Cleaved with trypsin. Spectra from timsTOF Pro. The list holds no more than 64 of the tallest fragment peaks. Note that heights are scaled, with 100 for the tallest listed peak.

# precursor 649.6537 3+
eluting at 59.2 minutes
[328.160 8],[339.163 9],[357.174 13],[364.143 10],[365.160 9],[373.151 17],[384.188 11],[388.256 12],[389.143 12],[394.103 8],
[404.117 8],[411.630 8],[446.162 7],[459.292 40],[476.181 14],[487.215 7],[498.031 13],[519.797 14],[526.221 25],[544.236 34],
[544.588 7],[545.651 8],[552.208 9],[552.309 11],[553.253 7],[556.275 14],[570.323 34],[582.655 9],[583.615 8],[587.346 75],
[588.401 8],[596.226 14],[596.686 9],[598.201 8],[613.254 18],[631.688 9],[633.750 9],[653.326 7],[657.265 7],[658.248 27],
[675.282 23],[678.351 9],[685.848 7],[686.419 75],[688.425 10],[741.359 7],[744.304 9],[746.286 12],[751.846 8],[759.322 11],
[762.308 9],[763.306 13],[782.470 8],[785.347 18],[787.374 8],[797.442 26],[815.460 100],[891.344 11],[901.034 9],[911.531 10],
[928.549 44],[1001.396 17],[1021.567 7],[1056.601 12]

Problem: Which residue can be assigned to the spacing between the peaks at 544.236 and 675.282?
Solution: With a residue mass of 131.040, methionine (M) matches the gap of 131.046.

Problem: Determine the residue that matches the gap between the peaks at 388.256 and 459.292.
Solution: The observed gap, 71.036, agrees with the residue mass of alanine (A), 71.037.

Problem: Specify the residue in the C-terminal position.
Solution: It is lysine (K).

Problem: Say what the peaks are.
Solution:
ion	m/z
y4	388.26
y5 +A	459.29
y6 +Q	587.35
y7 +V	686.42
y8 +E	815.46
y9 +L	928.55
y10 +Q	1056.60
b5	544.24
b6 +M	675.28
b7 +S	762.31
b8 +E	891.34
y6-NH3	570.32
y8-H2O	797.44
y9-NH3	911.53
y10-H2O++	519.80
b5-H2O	526.22
b6-H2O	657.27
b6-NH3	658.25
b7-H2O	744.30
b9-H2O	1001.40
internal QAQ	328.16
internal EVQ-H2O	339.16
internal EVQ	357.17
internal QEMS	476.18

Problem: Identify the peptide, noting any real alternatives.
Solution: SQAQEMSEQLEVQAGALK, confident, 99%

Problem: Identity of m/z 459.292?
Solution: The peak at m/z 459.292 belongs to y5, i.e. the last 5 residues (AGALK), charge 1+.